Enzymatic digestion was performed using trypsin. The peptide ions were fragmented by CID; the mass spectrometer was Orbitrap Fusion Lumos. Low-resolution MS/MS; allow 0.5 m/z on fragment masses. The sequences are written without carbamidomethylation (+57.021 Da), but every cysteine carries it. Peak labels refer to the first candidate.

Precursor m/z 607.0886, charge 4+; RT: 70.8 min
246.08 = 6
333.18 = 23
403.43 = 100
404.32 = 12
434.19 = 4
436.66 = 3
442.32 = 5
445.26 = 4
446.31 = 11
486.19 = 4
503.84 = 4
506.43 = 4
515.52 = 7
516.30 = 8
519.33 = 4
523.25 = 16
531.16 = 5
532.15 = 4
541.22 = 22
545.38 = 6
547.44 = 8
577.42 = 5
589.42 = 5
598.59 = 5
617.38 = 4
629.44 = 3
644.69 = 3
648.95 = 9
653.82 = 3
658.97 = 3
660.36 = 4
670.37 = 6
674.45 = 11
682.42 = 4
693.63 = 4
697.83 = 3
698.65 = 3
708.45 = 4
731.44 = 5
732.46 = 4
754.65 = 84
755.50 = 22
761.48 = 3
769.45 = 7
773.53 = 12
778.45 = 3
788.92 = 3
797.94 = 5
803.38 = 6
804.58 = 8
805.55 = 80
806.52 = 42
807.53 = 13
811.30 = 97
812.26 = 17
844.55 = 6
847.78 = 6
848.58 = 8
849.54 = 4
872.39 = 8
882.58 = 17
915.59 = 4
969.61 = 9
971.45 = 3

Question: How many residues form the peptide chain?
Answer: A total of 21 residues.

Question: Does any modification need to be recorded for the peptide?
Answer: No, there is none to report.

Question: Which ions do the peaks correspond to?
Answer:
  506.43 y4
  577.42 y5 +A
  708.45 y6 +M
  805.55 y7 +P
  403.43 y7++
  629.44 y11++
  697.83 b12++
  754.65 b13++ +L
  811.30 b14++ +I
  541.22 b14+++
  445.26 b4-H2O
  806.52 y7 isotope

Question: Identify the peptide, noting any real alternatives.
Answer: LHPDVLQIHDPELIPMALVFK
Match probability: 99%

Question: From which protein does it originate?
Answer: Glycosyltransferase, group 1 family protein (H641_03727, U1GGB8), residues 81 to 101.

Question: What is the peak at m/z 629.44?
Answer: It is y11++ at m/z 629.44: the last 11 residues (PELIPMALVFK), charge 2+.

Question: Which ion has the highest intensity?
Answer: That peak, m/z 403.43, is y7++: the last 7 residues (PMALVFK), charge 2+.